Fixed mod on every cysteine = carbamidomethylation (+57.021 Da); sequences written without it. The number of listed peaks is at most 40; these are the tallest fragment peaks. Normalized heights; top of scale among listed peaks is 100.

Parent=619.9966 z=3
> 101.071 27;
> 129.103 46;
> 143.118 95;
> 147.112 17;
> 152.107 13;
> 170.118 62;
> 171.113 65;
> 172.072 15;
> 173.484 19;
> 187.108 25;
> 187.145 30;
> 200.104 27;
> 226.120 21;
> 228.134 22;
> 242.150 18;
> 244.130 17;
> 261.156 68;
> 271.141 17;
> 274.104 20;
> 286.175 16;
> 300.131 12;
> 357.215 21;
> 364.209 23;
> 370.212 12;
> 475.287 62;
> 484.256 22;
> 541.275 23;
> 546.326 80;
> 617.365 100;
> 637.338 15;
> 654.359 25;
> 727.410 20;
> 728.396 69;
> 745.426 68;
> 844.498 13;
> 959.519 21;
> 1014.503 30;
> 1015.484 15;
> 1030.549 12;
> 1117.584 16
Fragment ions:
101.07	Q immonium
129.10	y1-H2O
143.12	a2
147.11	y1
171.11	b2
172.07	GN internal
200.10	AQ internal
228.13	NL internal
242.15	b3
244.13	y2-NH3
261.16	y2
271.14	QAA internal
274.10	SAD internal
286.18	AK(hib) internal
300.13	QGN internal
357.22	AAK(hib) internal
370.21	b4
475.29	y3
541.28	b6
546.33	y4
617.37	y5
637.34	b7-NH3
654.36	b7
728.40	y6-NH3
745.43	y6
844.50	y7
959.52	y8
1014.50	b11
1030.55	y9
1117.58	y10
Top candidate: AVAQGNLSSADVQAAK(hib)NK
Chance of being right: 0.90
Other candidates: none
Molecular formula: C77H132N24O29; Mass error: +4.7 ppm; Intensity explained: 81%; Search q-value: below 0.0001; Precursor neutral mass: 1856.968 Da

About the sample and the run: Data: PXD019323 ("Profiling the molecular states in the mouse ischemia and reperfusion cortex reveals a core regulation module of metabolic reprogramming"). The sample derives from Mus musculus. Cleavage enzyme: trypsin. Recorded with HCD fragmentation (instrument: Q Exactive Plus).